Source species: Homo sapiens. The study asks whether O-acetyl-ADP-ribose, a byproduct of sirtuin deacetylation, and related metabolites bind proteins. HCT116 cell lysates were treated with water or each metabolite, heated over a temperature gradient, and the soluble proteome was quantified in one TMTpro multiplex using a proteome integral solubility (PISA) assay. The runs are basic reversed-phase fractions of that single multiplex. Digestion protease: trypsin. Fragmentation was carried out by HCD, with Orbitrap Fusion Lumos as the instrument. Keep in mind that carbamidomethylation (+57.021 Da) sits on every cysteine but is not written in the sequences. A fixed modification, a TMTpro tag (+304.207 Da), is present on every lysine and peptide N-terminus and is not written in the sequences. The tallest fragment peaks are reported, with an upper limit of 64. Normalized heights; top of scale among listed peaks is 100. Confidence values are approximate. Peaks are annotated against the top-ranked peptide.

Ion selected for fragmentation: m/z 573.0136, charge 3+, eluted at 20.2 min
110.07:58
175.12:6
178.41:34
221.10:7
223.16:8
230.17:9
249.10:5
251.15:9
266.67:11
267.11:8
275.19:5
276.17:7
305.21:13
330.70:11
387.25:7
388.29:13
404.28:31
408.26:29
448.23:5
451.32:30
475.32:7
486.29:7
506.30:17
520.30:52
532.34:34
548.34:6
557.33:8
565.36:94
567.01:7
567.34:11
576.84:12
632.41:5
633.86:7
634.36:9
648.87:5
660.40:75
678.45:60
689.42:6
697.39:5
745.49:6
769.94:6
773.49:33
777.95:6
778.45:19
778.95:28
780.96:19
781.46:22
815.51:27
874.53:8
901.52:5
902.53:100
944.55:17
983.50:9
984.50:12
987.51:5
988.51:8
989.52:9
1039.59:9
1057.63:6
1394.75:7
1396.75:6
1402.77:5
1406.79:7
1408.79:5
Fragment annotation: 451.32 (y1 +K); 565.36 (y2 +N); 678.45 (y3 +L); 815.51 (y4 +H); 408.26 (y4^2+); 944.55 (y5 +E); 1057.63 (y6 +I); 404.28 (b1 +V); 532.34 (b2 +Q); 660.40 (b3 +Q); 773.49 (b4 +I); 902.53 (b5 +E); 1039.59 (b6 +H); 520.30 (b6^2+); 576.84 (b7^2+ +L); 633.86 (b8^2+ +N); 548.34 (y2-NH3); 648.87 (y8-NH3^2+); 632.41 (a3); 745.49 (a4); 874.53 (a5); 567.01 (precursor-H2O^3+); 567.34 (precursor-NH3^3+); 223.16 (int. HL-CO); 249.10 (int. EH-H2O); 251.15 (int. HL); 267.11 (int. EH); 110.07 (imm(H)); 305.21 (intact tag)
Best match: VQQIEHLNK (almost certain, 99%)
Chemical formula: C64[13C]14H131N17[15N]4O21 | Calculated monoisotopic mass: 1716.0179 Da | Precursor error: +0.6 ppm | Backbone bonds with an ion: 8 of 8 | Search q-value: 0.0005 | From protein: UTP--glucose-1-phosphate uridylyltransferase (UGP2, Q16851) | Position in protein: 143-151 | Species: Homo sapiens | Observed mass: 1716.019 Da | Residues whose order the peaks leave open: none